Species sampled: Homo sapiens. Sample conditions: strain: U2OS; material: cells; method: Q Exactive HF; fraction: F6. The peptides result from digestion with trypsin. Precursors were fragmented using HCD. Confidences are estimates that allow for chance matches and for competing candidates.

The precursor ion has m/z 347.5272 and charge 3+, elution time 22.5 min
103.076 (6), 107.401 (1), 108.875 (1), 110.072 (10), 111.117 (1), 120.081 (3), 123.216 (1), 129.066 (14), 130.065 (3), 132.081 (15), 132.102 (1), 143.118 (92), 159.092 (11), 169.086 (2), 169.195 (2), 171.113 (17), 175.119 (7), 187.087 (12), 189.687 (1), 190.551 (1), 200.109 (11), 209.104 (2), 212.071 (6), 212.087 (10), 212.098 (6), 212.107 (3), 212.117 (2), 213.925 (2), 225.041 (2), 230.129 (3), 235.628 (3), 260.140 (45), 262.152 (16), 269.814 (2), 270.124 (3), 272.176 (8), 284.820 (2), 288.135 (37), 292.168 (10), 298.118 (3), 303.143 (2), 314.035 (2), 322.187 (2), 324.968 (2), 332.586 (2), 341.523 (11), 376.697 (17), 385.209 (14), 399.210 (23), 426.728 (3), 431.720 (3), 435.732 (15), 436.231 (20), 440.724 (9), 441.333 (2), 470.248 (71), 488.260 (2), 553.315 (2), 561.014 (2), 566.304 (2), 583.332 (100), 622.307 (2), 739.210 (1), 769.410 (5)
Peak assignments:
175.119,y1+
262.152,y2+
399.210,y3+
200.109,y3++
470.248,y4+
235.628,y4++
583.332,y5+
292.168,y5++
769.410,y6+
385.209,y6++
435.732,y7++
171.113,b2+
566.304,y5-NH3+
376.697,y6-NH3++
426.728,y7-H2O++
553.315,b5-H2O+
143.118,a2+
341.523,parent-H2O+++
209.104,internal AH
260.140,internal TW-CO
270.124,internal TW-H2O
288.135,internal TW
322.187,internal IAH
110.072,immonium H
159.092,immonium W
Ranking: {"GLTWIAHSR": 0.99}
Elemental formula: C47H73N15O12; Calculated mass: 1039.5563 Da; Share of listed intensity explained: 77%; Backbone bonds with an ion: 7 of 8; Source protein: Pogo transposable element with ZNF domain (POGZ, Q7Z3K3); Taxon: Homo sapiens; Precursor neutral mass: 1039.560 Da; Stretches of unproven order: G1-L2